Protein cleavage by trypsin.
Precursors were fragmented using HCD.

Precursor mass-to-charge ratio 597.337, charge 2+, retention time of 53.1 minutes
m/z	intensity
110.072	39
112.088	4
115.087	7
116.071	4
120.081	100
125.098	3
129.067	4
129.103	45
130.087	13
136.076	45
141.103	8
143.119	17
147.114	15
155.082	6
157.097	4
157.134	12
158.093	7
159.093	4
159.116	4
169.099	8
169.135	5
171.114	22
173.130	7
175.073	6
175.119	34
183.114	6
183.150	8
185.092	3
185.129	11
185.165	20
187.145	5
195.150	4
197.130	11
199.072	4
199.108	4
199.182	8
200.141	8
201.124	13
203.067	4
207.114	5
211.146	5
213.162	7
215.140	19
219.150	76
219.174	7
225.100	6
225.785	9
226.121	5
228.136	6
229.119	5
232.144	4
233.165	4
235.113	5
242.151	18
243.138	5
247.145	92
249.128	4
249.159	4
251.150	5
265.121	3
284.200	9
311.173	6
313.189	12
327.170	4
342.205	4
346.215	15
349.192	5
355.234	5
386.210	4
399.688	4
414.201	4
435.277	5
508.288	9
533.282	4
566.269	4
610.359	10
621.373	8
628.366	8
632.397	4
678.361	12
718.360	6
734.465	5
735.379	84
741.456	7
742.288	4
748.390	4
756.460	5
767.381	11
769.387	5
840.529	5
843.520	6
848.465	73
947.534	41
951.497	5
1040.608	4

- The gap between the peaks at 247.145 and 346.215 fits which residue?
  The difference is 99.070, which corresponds to valine (V), residue mass 99.068.

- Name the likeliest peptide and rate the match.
  VFVIGGGEIFR
Confidence: 99%
Close rivals: n/a

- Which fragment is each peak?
  120.081 is F immonium | 247.145 is b2 | 735.379 is y7 | 219.150 is a2 | 848.465 is y8 | 947.534 is y9 | 175.119 is y1 | 171.114 is IG internal | 185.165 is VI-CO internal | 143.119 is IG-CO internal | 346.215 is b3 | 678.361 is y6 | 158.093 is y1-NH3 | 213.162 is VI internal | 718.360 is y7-NH3 | 311.173 is y5(2+) | 228.136 is IGG internal | 435.277 is y3 | 112.088 is R-NH3 immonium

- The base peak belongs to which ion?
  The signal at m/z 120.081 corresponds to F immonium, namely the immonium ion of phenylalanine.

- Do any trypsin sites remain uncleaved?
  Missed cleavages: none.

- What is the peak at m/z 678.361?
  Ion: y6. m/z: 678.361. Corresponds to the last 6 residues (GGEIFR), charge 1+.

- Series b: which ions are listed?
  b2 and b3.